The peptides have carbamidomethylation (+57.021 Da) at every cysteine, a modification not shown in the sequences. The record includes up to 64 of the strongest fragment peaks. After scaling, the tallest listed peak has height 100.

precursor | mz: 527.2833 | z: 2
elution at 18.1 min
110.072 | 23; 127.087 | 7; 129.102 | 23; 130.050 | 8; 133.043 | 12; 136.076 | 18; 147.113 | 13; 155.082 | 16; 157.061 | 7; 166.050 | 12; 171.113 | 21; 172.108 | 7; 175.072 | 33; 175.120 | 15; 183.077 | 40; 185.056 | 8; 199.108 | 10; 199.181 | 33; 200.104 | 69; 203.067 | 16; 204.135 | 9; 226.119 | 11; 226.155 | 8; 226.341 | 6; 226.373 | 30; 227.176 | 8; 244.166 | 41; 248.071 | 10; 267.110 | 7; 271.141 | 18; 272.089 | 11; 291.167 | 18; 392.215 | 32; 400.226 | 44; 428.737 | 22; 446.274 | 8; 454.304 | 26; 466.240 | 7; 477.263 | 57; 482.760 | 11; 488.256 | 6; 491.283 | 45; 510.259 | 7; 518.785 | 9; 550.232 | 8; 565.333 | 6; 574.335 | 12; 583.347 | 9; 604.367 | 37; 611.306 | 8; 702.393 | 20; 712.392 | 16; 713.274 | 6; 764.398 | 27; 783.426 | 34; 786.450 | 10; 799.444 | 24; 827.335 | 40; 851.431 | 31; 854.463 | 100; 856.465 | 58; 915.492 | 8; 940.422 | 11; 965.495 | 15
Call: AQAAEEPLPK, very high, 99%
Modified residues: none
Elemental formula: C46H76N12O16
Precursor error: +1.7 ppm
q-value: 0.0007
Source protein: Mitogen-activated protein kinase kinase kinase 21 (MAP3K21, Q5TCX8)
Location: 745-754
Measured neutral mass: 1052.552 Da
Order not shown by the fragments: A1-Q2, P7-L8
Fragment annotation: 129.10 [y1-H2O] | 147.11 [y1] | 172.11 [a2] | 183.08 [b2-NH3] | 200.10 [b2] | 226.16 [y2-H2O] | 244.17 [y2] | 271.14 [b3] | 392.22 [y7++] | 454.30 [y4] | 482.76 [y9-H2O++] | 565.33 [y5-H2O] | 583.35 [y5] | 712.39 [y6] | 783.43 [y7] | 854.46 [y8] | 965.50 [y9-NH3]
Probable co-eluting peptide: DSSCIVTSGK, charge 2, m/z 527.25; its peaks: 203.07 [b2] | 204.14 [y2] | 291.17 [y3] | 491.28 [y5] | 604.37 [y6] | 764.40 [y7] | 851.43 [y8]

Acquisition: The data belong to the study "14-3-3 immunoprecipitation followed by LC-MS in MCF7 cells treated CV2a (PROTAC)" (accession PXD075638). The sample under study is from Homo sapiens. Experimental condition: strain: MCF7; material: cells; extract: pan-14-3-3 immunoprecipitation. The proteins had been digested by trypsin. Instrument used: Orbitrap Exploris 480. Fragmentation used: HCD.